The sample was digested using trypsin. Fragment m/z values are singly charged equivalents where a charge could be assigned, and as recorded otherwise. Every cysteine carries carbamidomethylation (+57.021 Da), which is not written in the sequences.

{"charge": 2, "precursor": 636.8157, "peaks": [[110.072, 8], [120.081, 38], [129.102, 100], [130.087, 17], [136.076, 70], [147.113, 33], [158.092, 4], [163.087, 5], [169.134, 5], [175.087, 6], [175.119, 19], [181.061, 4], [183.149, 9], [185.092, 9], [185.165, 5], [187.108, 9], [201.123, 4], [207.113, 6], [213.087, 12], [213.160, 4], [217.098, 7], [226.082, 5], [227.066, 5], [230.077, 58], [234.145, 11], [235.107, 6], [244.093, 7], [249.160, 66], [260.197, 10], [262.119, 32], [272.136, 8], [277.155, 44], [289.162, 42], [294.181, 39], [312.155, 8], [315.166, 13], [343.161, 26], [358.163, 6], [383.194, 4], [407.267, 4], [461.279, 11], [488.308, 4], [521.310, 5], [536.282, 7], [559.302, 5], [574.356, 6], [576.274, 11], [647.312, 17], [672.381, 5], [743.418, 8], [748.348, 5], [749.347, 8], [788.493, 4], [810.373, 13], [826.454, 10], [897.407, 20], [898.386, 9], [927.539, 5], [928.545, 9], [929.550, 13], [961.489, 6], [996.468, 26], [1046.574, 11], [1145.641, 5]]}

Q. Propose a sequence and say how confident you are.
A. {"YLVSYATADNR": 0.99}

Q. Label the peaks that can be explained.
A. 175.119 = y1, 289.162 = y2, 576.274 = y5, 647.312 = y6, 810.373 = y7, 897.407 = y8, 996.468 = y9, 277.155 = b2, 158.092 = y1-NH3, 272.136 = y2-NH3, 249.160 = a2, 136.076 = immonium Y

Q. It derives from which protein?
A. WD repeat-containing protein 7 isoform X1 (LOC118279672, A0A9R0E4A9, Spodoptera frugiperda), residues 1408 to 1418; number of other genes with the same peptide: 3.

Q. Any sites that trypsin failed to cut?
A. Missed cleavages: none.

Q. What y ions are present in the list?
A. y1, y2, y5, y6, y7, y8 and y9.